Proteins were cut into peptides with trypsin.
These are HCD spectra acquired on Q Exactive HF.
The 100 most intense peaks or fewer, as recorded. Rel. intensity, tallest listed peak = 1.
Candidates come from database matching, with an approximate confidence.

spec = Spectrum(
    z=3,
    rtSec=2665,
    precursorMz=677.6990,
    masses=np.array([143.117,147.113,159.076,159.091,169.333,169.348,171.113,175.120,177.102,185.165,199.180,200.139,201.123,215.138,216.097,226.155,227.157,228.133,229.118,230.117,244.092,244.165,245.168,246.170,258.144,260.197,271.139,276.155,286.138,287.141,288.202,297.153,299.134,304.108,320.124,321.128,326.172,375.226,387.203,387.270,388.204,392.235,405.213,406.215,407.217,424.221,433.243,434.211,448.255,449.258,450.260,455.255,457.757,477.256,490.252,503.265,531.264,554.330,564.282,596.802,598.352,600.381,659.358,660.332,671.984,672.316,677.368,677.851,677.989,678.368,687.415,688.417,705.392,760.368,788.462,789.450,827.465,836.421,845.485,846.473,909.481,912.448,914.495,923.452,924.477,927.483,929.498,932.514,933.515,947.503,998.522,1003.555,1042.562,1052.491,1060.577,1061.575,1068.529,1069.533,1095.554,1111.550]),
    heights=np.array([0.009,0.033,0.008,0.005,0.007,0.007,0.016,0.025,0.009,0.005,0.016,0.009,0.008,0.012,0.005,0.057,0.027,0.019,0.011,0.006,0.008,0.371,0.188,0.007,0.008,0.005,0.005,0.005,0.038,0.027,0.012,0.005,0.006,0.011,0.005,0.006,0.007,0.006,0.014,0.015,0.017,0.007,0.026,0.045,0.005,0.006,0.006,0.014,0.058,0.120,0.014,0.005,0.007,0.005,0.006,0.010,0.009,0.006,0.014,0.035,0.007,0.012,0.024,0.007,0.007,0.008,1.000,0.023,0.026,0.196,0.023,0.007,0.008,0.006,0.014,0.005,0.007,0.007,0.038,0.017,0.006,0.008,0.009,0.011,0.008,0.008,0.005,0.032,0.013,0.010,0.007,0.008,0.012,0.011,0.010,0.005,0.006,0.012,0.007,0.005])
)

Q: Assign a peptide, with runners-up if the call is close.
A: {"VAGVNITGSATGASGTSNVVIR": 0.99}

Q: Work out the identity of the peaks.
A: y8 (845.49); y9 (932.51); y1 (175.12); y6 (687.42); b3 (228.13); b2 (171.11); y3 (387.27); y7 (788.46); y9 13C (933.52); y11-H2O (1042.56); y2 (288.20); y5 (600.38); y11 (1060.58); a3 (200.14); a2 (143.12); y9-H2O (914.50); y10 (1003.56); y9-H2O++ (457.76); y8-H2O (827.47); y6 13C (688.42); b6 (554.33); b5-NH3 (424.22); y11 13C (1061.58)

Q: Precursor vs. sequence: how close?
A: Computed m/z 677.6992, giving -0.2 ppm error.

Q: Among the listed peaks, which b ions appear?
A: b2, b3 and b6.